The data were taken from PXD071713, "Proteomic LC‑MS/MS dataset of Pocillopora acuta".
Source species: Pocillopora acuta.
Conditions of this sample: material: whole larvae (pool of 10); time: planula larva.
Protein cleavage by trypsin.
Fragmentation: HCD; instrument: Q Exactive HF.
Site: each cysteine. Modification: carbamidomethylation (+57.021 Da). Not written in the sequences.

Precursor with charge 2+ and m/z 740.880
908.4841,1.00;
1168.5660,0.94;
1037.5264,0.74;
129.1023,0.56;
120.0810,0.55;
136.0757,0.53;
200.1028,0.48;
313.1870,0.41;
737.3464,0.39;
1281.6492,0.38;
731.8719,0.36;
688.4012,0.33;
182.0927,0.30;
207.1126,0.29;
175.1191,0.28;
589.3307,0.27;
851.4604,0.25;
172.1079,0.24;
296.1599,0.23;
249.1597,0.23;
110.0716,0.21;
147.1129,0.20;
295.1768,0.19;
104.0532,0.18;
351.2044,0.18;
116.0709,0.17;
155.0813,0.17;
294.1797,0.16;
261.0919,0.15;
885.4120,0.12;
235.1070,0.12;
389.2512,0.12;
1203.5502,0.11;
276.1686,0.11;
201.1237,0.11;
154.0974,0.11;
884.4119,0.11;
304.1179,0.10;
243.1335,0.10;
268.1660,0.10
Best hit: QAIMEGYVAEITR (0.99)
Chemical formula: C64H105N17O21S
Calculated monoisotopic mass: 1479.7392 Da
Intensity explained: 65%
Cleavages seen: 10 of 12
Order taken from the database: Q1-A2, A9-E10
Annotation: 175.1191 is y1, 276.1686 is y2, 389.2512 is y3, 589.3307 is y5, 688.4012 is y6, 851.4604 is y7, 908.4841 is y8, 1037.5264 is y9, 1168.5660 is y10, 1281.6492 is y11, 200.1028 is b2, 313.1870 is b3, 182.0927 is b2-H2O, 295.1768 is b3-H2O, 296.1599 is b3-NH3, 172.1079 is a2, 731.8719 is parent-H2O^2+, 243.1335 is internal EI, 261.0919 is internal ME, 104.0532 is M immonium, 136.0757 is Y immonium